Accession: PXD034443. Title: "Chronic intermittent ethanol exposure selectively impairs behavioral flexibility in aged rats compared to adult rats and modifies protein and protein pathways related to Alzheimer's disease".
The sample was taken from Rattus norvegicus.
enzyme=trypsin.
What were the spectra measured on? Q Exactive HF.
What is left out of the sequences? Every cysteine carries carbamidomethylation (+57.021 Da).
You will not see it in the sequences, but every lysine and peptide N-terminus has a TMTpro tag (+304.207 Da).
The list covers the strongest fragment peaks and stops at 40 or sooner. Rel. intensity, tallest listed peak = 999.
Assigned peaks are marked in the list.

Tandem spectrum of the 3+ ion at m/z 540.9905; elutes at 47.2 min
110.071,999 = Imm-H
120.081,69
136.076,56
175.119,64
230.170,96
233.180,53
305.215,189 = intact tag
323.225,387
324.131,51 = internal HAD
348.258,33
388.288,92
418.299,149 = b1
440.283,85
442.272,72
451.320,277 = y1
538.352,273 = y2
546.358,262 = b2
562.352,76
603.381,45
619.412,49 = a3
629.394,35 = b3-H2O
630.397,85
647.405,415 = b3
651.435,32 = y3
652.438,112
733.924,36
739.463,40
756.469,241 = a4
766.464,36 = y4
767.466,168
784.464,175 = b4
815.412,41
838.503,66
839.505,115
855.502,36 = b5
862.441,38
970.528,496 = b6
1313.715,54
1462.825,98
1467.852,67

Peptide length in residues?
Residues: 9.

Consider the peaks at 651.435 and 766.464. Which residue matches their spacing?
A gap of 115.029 fits aspartate (D), residue mass 115.027.

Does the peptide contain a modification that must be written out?
No, none to report.

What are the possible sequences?
LQTHADLSK - secure